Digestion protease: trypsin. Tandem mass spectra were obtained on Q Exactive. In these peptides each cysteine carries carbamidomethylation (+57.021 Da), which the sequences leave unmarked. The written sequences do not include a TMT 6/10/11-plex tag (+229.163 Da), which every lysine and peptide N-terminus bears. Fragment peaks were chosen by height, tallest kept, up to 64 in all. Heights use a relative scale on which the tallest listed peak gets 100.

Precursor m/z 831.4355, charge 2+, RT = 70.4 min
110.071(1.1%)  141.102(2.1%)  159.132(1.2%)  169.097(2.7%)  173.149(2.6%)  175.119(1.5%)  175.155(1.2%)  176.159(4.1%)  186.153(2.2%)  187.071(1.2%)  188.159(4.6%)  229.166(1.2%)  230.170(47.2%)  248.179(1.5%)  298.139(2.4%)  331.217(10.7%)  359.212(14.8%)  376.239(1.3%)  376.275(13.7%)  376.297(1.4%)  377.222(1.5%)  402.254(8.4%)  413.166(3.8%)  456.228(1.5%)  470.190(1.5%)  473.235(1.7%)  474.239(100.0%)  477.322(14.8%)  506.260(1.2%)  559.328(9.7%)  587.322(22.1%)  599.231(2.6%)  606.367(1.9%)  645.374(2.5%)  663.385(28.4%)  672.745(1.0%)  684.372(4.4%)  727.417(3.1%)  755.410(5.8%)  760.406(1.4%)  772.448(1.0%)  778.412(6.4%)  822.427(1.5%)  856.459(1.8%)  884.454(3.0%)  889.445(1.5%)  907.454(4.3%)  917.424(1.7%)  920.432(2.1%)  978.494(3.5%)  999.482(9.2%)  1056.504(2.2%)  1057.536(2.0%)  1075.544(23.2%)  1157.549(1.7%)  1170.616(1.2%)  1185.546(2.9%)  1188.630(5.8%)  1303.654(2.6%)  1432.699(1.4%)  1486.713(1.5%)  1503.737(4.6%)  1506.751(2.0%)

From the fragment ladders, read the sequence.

In neutral form, the 2+ precursor at m/z 831.4355 has a mass of 1660.856 Da.

Reading from the C-terminal end, the y series starts at water plus a proton (19.018):
y1 376.275: +357.257 = K(+229.16)
y2 477.322: +101.047 = T
y3 606.367: +129.045 = E
y4 663.385: +57.018 = G
y5 778.412: +115.027 = a mass that would fit D
y6 907.454: +129.042 = E
y7 978.494: +71.040 = A
y8 1075.544: +97.050 = P
y9 1188.630: +113.086 = L/I
y10 1303.654: +115.024 = D
Gap from the last y ion to MH+: 358.21 = E with the terminal +229.16

For the b series, read from the N-terminus and start from a proton (1.007):
b1 359.212: +358.205 = E with the terminal +229.16
b2 474.239: +115.027 = D
b3 587.322: +113.083 = L/I
b4 684.372: +97.050 = P
b5 755.410: +71.038 = A
b6 884.454: +129.044 = E
b7 999.482: +115.028 = a mass that would fit D
b8 1056.504: +57.022 = G
b9 1185.546: +129.042 = E
From the last b ion up to MH+ less water: 458.31 = possibly K(+229.16) + T (order not shown)

So far the sequence reads EDLPAE(115.028 Da)GETK, with masses in place of the unread parts. I and L are not distinguished.

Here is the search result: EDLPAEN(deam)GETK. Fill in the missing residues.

115.028 = N(deam) (calculated 115.027)
Total: 1660.856 Da calculated, 1660.856 Da from the precursor.

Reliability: almost certain
Matched peaks: 376.275 -> y1, 477.322 -> y2, 606.367 -> y3, 663.385 -> y4, 778.412 -> y5, 907.454 -> y6, 978.494 -> y7, 1075.544 -> y8, 1188.630 -> y9, 1303.654 -> y10, 359.212 -> b1, 474.239 -> b2, 587.322 -> b3, 684.372 -> b4, 755.410 -> b5, 884.454 -> b6, 999.482 -> b7, 1056.504 -> b8, 1185.546 -> b9, 645.374 -> y4-H2O, 760.406 -> y5-H2O, 889.445 -> y6-H2O, 1057.536 -> y8-H2O, 1170.616 -> y9-H2O, 456.228 -> b2-H2O, 331.217 -> a1, 559.328 -> a3, 727.417 -> a5, 856.459 -> a6, 1157.549 -> a9, 822.427 -> p-H2O²⁺, 141.102 -> internal PA-CO, 169.097 -> internal PA, 187.071 -> internal GE, 298.139 -> internal PAE, 413.166 -> internal PAEN(deam), 470.190 -> internal PAEN(deam)G, 599.231 -> internal PAEN(deam)GE, 230.170 -> tag ion